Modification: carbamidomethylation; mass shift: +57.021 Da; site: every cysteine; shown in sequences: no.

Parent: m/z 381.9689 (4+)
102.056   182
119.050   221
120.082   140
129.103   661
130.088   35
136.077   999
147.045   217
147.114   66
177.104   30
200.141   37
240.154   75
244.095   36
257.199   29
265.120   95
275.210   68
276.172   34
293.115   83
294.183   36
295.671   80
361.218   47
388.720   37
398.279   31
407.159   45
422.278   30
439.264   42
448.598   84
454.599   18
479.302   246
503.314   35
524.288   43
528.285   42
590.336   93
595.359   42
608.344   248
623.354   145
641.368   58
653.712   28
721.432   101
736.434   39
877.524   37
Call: YENLKGVLEGFKK
Conf.: 0.99
Chemical formula: C71H113N17O20; Calculated mass: 1523.8348 Da; Taxon: Homo sapiens; Stretches of unproven order: G6-V7
Explained peaks: Y immonium (136.077) | y1-H2O (129.103) | y5 (608.344) | y4 (479.302) | E immonium (102.056) | F immonium (120.082) | y6 (721.432) | a2 (265.120) | y5-H2O (590.336) | b2 (293.115) | y5-H2O 2+ (295.671) | y4 2+ (240.154) | y2 (275.210) | y1 (147.114) | y6 2+ (361.218) | b3 (407.159) | y8 2+ (439.264) | y8 (877.524) | int. EN (244.095) | y9 2+ (503.314) | y1-NH3 (130.088) | int. FK (276.172) | int. LKGV (398.279) | y3 (422.278) | y2-H2O (257.199) | y12 3+ (454.599)

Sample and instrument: Origin (species): Homo sapiens. Recorded for this sample: extract: whole proteome; method: triplex SILAC (light/medium/heavy), basic reversed-phase fractionation, Q Exactive; silac mix: light DMSO, medium lenalidomide 1 uM, heavy lenalidomide 10 uM; fraction: 19. The peptides result from digestion with trypsin. Frag. method: HCD.